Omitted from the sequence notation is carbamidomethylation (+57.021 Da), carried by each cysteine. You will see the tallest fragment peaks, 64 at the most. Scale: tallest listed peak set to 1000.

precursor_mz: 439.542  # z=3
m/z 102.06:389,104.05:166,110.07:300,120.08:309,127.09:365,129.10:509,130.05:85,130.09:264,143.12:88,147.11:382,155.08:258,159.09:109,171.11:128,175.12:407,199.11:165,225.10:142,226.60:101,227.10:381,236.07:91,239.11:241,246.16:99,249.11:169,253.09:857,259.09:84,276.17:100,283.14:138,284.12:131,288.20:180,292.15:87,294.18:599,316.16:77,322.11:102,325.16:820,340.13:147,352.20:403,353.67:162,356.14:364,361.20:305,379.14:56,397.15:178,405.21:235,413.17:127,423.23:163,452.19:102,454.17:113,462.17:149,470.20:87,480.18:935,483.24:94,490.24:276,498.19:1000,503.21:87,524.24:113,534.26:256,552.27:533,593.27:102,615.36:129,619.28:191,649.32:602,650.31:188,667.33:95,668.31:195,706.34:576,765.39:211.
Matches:
1. DHSGTLGPEEFK: 99%
Modifications: none; Chemical formula: C57H85N15O21; Matched intensity: 74%; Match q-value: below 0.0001; Measured neutral mass: 1315.604 Da; Residues whose order the peaks leave open: D1-H2
Peak identities: 102.06 -> imm. E, 110.07 -> imm. H, 120.08 -> imm. F, 127.09 -> internal GP-CO, 129.10 -> y1-H2O, 130.09 -> y1-NH3, 143.12 -> internal LG-CO, 147.11 -> y1, 155.08 -> internal GP, 171.11 -> internal LG, 199.11 -> internal PE-CO, 225.10 -> a2, 227.10 -> internal PE, 253.09 -> b2, 259.09 -> internal EE, 276.17 -> y2-H2O, 284.12 -> internal GPE, 294.18 -> y2, 316.16 -> y5-H2O++, 322.11 -> b3-H2O, 325.16 -> y5++, 340.13 -> b3, 353.67 -> y6++, 356.14 -> internal PEE, 379.14 -> b4-H2O, 397.15 -> b4, 405.21 -> y3-H2O, 413.17 -> internal GPEE, 423.23 -> y3, 470.20 -> a5, 480.18 -> b5-H2O, 498.19 -> b5, 503.21 -> b10-H2O++, 534.26 -> y4-H2O, 552.27 -> y4, 593.27 -> b6-H2O, 649.32 -> y5, 668.31 -> b7, 706.34 -> y6

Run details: Organism of origin: Homo sapiens. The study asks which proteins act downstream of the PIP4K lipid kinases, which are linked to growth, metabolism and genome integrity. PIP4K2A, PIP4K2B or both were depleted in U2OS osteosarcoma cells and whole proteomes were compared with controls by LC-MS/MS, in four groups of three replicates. Sample details: strain: U2OS; material: cells. The protease here was trypsin. The peptides were measured on Q Exactive.